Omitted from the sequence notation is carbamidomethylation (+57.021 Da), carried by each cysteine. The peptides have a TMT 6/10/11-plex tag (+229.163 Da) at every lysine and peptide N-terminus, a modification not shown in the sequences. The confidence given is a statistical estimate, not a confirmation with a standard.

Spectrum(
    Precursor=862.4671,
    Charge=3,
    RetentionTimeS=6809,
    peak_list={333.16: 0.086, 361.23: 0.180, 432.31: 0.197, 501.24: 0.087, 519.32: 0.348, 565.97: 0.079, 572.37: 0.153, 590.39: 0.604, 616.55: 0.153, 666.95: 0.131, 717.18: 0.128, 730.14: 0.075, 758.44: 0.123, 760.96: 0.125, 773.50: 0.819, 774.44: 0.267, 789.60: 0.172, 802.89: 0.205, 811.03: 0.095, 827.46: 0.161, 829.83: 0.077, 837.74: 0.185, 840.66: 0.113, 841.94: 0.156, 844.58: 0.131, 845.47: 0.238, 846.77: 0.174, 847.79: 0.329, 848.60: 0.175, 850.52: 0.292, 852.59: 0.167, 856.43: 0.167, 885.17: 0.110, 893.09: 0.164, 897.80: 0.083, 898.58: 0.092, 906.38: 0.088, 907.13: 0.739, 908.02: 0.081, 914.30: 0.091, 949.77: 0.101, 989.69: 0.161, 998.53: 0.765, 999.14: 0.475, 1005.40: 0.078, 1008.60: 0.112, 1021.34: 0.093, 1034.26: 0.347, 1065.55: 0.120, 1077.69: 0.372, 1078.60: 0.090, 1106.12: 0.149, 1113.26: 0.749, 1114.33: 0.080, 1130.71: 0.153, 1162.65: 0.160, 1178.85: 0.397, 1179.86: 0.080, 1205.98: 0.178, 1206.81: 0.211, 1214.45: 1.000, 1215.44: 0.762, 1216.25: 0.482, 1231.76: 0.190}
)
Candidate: MASAPASYGSTTTKPMGLLSR (99%)
Modifications: only the fixed ones; Cleavages seen: 15 of 20; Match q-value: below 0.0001; Protein: Sec1 family domain-containing protein 1 (SCFD1, Q8WVM8); Measured neutral mass: 2584.379 Da
Peak annotations:
333.16,a1+
361.23,b1+
432.31,b2+
519.32,b3+
565.97,y8++
572.37,b4-H2O+
590.39,b4+
616.55,y9++
666.95,y10++
758.44,b6+
760.96,y12++
773.50,y7+
774.44,y7+ isotope
789.60,y13++
827.46,b7-H2O+
845.47,b7+
907.13,b14++
989.69,y17-H2O++
998.53,y17++
1008.60,b8+
1021.34,b16++
1034.26,y18++
1065.55,b9+
1077.69,y19++
1106.12,b18++
1113.26,y20++
1130.71,y8+
1162.65,b19++
1231.76,y9+

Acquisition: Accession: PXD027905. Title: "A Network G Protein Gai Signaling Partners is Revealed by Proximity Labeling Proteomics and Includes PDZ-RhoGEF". The biological source of the sample is Homo sapiens. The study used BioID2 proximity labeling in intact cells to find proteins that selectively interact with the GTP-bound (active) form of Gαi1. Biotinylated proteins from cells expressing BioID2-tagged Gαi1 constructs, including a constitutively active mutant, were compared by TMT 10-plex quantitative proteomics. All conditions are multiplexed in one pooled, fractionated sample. Proteolysis: trypsin. Recorded with CID fragmentation (instrument: Orbitrap Fusion). The fragment scans are low resolution (about ±0.5 m/z).